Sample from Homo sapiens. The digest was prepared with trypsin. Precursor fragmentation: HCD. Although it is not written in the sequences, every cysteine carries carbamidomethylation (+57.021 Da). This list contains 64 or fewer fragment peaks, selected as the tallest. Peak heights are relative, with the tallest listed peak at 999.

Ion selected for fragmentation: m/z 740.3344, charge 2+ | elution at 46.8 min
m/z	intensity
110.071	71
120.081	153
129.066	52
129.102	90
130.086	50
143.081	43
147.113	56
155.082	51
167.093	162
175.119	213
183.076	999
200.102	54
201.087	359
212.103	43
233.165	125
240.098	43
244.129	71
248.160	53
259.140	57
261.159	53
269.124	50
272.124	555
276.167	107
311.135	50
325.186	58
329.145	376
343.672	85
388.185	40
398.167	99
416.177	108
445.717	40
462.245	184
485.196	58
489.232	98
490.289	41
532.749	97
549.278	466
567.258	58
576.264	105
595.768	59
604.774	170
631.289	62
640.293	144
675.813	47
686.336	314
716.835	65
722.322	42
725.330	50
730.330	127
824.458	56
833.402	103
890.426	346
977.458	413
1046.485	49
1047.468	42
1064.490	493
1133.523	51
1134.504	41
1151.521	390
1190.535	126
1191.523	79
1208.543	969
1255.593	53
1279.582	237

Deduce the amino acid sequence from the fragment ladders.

Given a precursor m/z of 740.3344 and a charge of 2+, the neutral mass equals 1478.654 Da.

The y ions, taken from the C-terminus, build up from water plus a proton (19.018):
y1 175.119: +156.101 = R
y2 276.167: +101.048 = T
y3 462.245: +186.078 = W
y4 549.278: +87.033 = S
y5 686.336: +137.058 = H
y6 833.402: +147.066 = F
y7 890.426: +57.024 = G
y8 977.458: +87.032 = S
y9 1064.490: +87.032 = S
y10 1151.521: +87.031 = S
y11 1208.543: +57.022 = G
y12 1279.582: +71.039 = A
Last y ion to whole peptide (MH+): 200.08 = possibly A + E

In the b series, reading runs from the N-terminus and begins at a proton (1.007):
b2 201.087: +200.080 = possibly A + E
b3 272.124: +71.037 = A
b4 329.145: +57.021 = G
b5 416.177: +87.032 = S

Result: [200.080]AGSSSGFHSWTR, incomplete where a mass is shown.

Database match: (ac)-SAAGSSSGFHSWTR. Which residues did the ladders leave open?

200.080: (ac)-SA, 200.080 by calculation
Total: 1478.654 Da calculated, 1478.654 Da from the precursor.

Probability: 99%
Peak assignments: 175.119 is y1, 276.167 is y2, 462.245 is y3, 549.278 is y4, 686.336 is y5, 833.402 is y6, 890.426 is y7, 445.717 is y7++, 977.458 is y8, 489.232 is y8++, 1064.490 is y9, 532.749 is y9++, 1151.521 is y10, 576.264 is y10++, 1208.543 is y11, 604.774 is y11++, 1279.582 is y12, 640.293 is y12++, 675.813 is y13++, 201.087 is b2, 272.124 is b3, 329.145 is b4, 416.177 is b5, 259.140 is y2-NH3, 1046.485 is y9-H2O, 1047.468 is y9-NH3, 1134.504 is y10-NH3, 567.258 is y10-H2O++, 1190.535 is y11-H2O, 1191.523 is y11-NH3, 595.768 is y11-H2O++, 631.289 is y12-H2O++, 183.076 is b2-H2O, 311.135 is b4-H2O, 398.167 is b5-H2O, 485.196 is b6-H2O, 244.129 is a3, 388.185 is a5, 129.066 is internal AG, 143.081 is internal AA, 200.102 is internal AAG, 110.071 is H immonium, 120.081 is F immonium